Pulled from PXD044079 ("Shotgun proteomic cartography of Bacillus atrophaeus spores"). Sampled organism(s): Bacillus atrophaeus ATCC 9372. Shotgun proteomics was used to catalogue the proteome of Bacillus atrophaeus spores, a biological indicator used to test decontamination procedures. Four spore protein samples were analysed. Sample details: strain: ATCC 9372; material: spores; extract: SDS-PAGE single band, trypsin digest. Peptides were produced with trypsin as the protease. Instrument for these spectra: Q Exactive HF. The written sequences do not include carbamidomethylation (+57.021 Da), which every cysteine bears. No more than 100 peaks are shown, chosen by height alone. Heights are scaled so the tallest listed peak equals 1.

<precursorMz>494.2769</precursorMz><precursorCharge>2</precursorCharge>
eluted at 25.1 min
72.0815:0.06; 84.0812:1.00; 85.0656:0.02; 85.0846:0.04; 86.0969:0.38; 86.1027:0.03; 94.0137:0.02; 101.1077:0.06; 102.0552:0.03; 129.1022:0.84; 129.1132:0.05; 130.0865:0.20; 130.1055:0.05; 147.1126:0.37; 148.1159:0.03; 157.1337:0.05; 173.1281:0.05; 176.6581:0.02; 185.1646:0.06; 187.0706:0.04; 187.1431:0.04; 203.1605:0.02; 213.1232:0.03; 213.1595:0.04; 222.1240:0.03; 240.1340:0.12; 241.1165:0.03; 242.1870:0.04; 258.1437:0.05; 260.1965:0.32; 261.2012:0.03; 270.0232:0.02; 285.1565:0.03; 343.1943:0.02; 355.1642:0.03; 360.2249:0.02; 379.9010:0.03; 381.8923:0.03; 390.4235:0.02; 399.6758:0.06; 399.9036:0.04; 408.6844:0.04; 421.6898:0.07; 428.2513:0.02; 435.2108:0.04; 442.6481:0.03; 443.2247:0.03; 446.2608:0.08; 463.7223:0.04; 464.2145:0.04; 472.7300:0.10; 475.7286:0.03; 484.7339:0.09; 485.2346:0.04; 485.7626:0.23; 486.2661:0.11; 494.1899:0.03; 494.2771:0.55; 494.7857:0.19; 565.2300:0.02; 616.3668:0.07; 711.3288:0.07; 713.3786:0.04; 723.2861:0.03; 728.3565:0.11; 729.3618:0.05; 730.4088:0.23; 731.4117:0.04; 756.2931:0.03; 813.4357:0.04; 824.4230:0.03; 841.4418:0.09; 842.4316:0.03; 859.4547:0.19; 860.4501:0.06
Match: KENGLGELK
Assignment confidence: confident
Not ruled out: none in contention
Modifications: none; Calculated monoisotopic mass: 986.5397 Da; Intensity explained: 76%; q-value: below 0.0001
What each peak is:
84.0812: Imm-K-NH3
85.0846: Imm-K-NH3 isotope
86.0969: Imm-L/I
101.1077: a1
102.0552: Imm-E
129.1022: y1-H2O
130.0865: y1-NH3
130.1055: y1-H2O isotope
147.1126: y1
148.1159: y1 isotope
187.0706: int. GE
240.1340: b2-H2O
241.1165: b2-NH3
242.1870: y2-H2O
258.1437: b2
260.1965: y2
261.2012: y2 isotope
285.1565: int. NGL
355.1642: b3-NH3
428.2513: y4-H2O
446.2608: y4
485.7626: precursor-NH3++
486.2661: precursor-NH3++ isotope
494.2771: precursor++
616.3668: y6
711.3288: b7-NH3
713.3786: y7-NH3
728.3565: b7
729.3618: b7 isotope
730.4088: y7
731.4117: y7 isotope
841.4418: b8
842.4316: y8-NH3
859.4547: y8